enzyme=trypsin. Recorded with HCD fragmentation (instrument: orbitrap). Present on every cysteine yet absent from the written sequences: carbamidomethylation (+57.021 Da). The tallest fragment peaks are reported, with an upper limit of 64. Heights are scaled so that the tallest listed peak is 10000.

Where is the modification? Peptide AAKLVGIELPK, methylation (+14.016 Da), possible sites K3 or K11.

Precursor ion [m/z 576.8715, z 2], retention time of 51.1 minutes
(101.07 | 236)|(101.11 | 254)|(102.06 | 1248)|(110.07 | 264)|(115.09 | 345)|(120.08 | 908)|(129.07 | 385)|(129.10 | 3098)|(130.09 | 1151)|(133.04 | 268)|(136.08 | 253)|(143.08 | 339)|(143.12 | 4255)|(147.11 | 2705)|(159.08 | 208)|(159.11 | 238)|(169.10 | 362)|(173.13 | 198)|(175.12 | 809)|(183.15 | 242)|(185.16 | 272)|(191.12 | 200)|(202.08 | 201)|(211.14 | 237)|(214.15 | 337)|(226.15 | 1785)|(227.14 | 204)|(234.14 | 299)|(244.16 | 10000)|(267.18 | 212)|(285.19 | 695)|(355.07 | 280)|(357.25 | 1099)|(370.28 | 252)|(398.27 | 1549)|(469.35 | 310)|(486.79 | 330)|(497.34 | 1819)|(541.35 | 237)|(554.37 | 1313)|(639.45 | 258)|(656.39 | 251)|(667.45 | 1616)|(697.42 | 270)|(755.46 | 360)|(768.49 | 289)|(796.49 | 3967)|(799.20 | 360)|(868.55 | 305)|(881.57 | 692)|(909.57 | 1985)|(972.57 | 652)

The signal assigned to y1 at 147.11, y2 at 244.16 and b8 at 796.49 is compatible with K3 and not with K11. Assigned site K3: AAK(+14.02)LVGIELPK.

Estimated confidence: probable, 90%
Fragment annotation:
imm K 101.11
imm E 102.06
a2 115.09
y1-18 129.10
y1-17 130.09
b2 143.08
y1 147.11
int(LP-28) 183.15
int(LP) 211.14
int(AK(+14.02)) 214.15
y2-18 226.15
y2-17 227.14
y2 244.16
b3-18 267.18
b3 285.19
y3 357.25
a4 370.28
b4 398.27
a5 469.35
b5 497.34
y10^2 541.35
b6 554.37
a7 639.45
y6 656.39
b7 667.45
y7 755.46
a8 768.49
b8 796.49
y8 868.55
a9 881.57
b9 909.57